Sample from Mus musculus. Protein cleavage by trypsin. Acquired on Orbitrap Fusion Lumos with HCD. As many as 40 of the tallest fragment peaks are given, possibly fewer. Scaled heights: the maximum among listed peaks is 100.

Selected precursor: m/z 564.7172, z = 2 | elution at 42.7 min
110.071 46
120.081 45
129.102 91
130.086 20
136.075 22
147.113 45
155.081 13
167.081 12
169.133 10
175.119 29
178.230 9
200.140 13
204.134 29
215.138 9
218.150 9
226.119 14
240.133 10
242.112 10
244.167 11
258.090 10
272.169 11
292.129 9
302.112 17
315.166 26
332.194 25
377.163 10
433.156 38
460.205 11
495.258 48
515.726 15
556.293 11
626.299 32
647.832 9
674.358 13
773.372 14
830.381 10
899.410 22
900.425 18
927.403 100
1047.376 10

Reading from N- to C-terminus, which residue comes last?
Lysine, i.e. K.

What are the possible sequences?
MS[Phospho]GFMYQGK
Conf.: near certain, 99%
Runners-up: n/a

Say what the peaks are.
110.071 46 unassigned
120.081 45 immonium F
129.102 91 y1-H2O+
130.086 20 y1-NH3+
136.075 22 immonium Y
147.113 45 y1+
155.081 13 unassigned
167.081 12 unassigned
169.133 10 unassigned
175.119 29 unassigned
178.230 9 unassigned
200.140 13 unassigned
204.134 29 y2+
215.138 9 unassigned
218.150 9 unassigned
226.119 14 unassigned
240.133 10 unassigned
242.112 10 unassigned
244.167 11 unassigned
258.090 10 b3-H3PO4+
272.169 11 unassigned
292.129 9 internal YQ
302.112 17 unassigned
315.166 26 y3-NH3+
332.194 25 y3+
377.163 10 unassigned
433.156 38 unassigned
460.205 11 unassigned
495.258 48 y4+
515.726 15 prec-H3PO4++
556.293 11 unassigned
626.299 32 y5+
647.832 9 unassigned
674.358 13 unassigned
773.372 14 y6+
830.381 10 y7+
899.410 22 y8-H3PO4+
900.425 18 unassigned
927.403 100 unassigned
1047.376 10 unassigned

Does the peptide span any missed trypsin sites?
None present.

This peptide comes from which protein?
Rho guanine nucleotide exchange factor 6 (Arhgef6, Q8K4I3), residues 486 to 494.